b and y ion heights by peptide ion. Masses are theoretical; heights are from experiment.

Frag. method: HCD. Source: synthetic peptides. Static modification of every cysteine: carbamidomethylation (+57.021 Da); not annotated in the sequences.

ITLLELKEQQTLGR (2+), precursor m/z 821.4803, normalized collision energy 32
175.119/9 <y1>;215.139/40 <b2>;232.140/15 <y2>;328.223/36 <b3>;345.224/9 <y3>;
441.307/17 <b4>;446.272/15 <y4>;480.267/11 <y8^2>;536.809/19 <y9^2>;570.350/28 <b5>;
574.331/15 <y5>;601.330/13 <y10^2>;657.872/38 <y11^2>;683.434/6 <b6>;702.389/40 <y6>;
714.414/43 <y12^2>;764.938/36 <y13^2>;831.432/100 <y7>;940.571/9 <b8>;959.527/100 <y8>;
1068.630/2 <b9>;1072.611/77 <y9>;1201.654/81 <y10>;1297.736/2 <b11>;1314.738/36 <y11>;
1410.820/2 <b12>;1427.822/17 <y12>

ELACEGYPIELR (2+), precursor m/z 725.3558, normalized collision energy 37
175.119/26 <y1>;243.134/32 <b2>;288.203/46 <y2>;314.171/4 <b3>;417.246/11 <y3>;
530.330/4 <y4>;627.382/100 <y5>;790.446/15 <y6>;847.467/63 <y7>;976.510/32 <y8>;
1136.541/24 <y9>;1207.578/21 <y10>

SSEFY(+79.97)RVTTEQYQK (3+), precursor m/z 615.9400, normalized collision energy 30
147.113/18 <y1>;175.071/26 <b2>;275.171/4 <y2>;304.114/3 <b3>;438.235/10 <y3>;
566.293/10 <y4>;576.804/2 <y9^2>;695.336/11 <y5>;698.319/33 <y10^2>;771.853/100 <y11^2>;
796.384/27 <y6>;836.374/40 <y12^2>;879.890/18 <y13^2>;897.431/12 <y7>

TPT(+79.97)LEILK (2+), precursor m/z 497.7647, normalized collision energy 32
147.113/32 <y1>;199.108/22 <b2>;260.197/16 <y2>;308.207/2 <y5^2>;373.281/12 <y3>;
380.122/3 <b3>;447.241/100 <y7^2>;493.206/2 <b4>;502.324/15 <y4>;615.408/23 <y5>;
622.248/14 <b5>;735.332/8 <b6>;893.474/4 <y7>

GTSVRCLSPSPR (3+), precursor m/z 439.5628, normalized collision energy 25
159.076/12 <b2>;175.119/2 <y1>;228.632/21 <y4^2>;272.148/4 <y5^2>;272.172/4 <y2>;
359.204/5 <y3>;387.700/2 <b7^2>;408.705/3 <y7^2>;431.216/8 <b8^2>;456.257/96 <y4>;
486.756/9 <y8^2>;501.278/2 <b5>;536.290/13 <y9^2>;543.289/20 <y5>;579.806/100 <y10^2>;
656.373/1 <y6>;661.309/3 <b6>;774.393/5 <b7>;861.425/6 <b8>

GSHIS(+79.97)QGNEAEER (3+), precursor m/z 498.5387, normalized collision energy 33
175.119/44 <y1>;282.120/20 <b3>;304.162/57 <y2>;317.146/5 <y5^2>;374.167/7 <y6^2>;
395.204/11 <b4>;433.204/100 <y3>;504.241/91 <y4>;633.284/56 <y5>;747.327/16 <y6>;
804.348/6 <y7>;861.325/7 <b8>

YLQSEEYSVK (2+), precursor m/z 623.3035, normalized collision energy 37
147.113/61 <y1>;246.181/41 <y2>;277.155/53 <b2>;333.213/100 <y3>;405.213/10 <b3>;
496.277/86 <y4>;625.319/40 <y5>;750.330/1 <b6>;754.362/25 <y6>;841.394/97 <y7>;
969.452/51 <y8>;1082.536/13 <y9>

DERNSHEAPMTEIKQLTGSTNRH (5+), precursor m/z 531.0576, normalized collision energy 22
156.077/34 <y1>;264.138/15 <y4^2>;307.654/13 <y5^2>;336.165/18 <y6^2>;338.509/7 <y9^3>;
370.160/26 <b6^2>;386.688/8 <y7^2>;418.902/100 <y11^3>;426.221/21 <y3>;434.681/44 <b7^2>;
470.199/62 <b8^2>;507.260/34 <y9^2>;518.726/10 <b9^2>;527.268/72 <y4>;571.307/23 <y10^2>;
571.630/57 <y15^3>;584.246/20 <b10^2>;595.309/26 <y16^3>;614.300/10 <y5>;627.304/18 <b16^3>;
638.323/15 <y17^3>;671.322/30 <y6>;679.993/16 <b18^3>;699.291/80 <b12^2>;755.833/16 <b13^2>

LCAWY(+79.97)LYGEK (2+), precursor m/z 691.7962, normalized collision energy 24
147.113/4 <y1>;274.122/53 <b2>;333.177/7 <y3>;345.159/21 <b3>;496.240/6 <y4>;
519.720/2 <y7^2>;531.238/4 <b4>;555.239/6 <y8^2>;609.324/7 <y5>;635.254/42 <y9^2>;
774.268/3 <b5>;852.354/22 <y6>;887.352/2 <b6>;1038.433/39 <y7>;1050.416/2 <b7>;
1109.470/100 <y8>;1236.479/2 <b9>;1269.501/4 <y9>

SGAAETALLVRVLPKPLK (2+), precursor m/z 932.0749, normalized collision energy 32
145.061/1 <b2>;147.113/22 <y1>;216.098/25 <b3>;260.197/9 <y2>;287.135/10 <b4>;
357.250/100 <y3>;416.178/8 <b5>;485.345/3 <y4>;517.225/6 <b6>;535.304/3 <b11^2>;
582.397/32 <y5>;588.262/10 <b7>;695.481/5 <y6>;701.346/9 <b8>;724.490/7 <y13^2>;
789.011/7 <y14^2>;794.550/3 <y7>;802.480/14 <b16^2>;814.430/6 <b9>;824.530/4 <y15^2>;
859.022/4 <b17^2>;860.048/3 <y16^2>;950.651/12 <y8>;1049.719/12 <y9>;1069.600/8 <b11>;
1162.803/19 <y10>;1168.668/13 <b12>;1275.887/21 <y11>;1281.753/50 <b13>;1346.925/16 <y12>;
1447.972/16 <y13>;1506.900/82 <b15>;1577.015/8 <y14>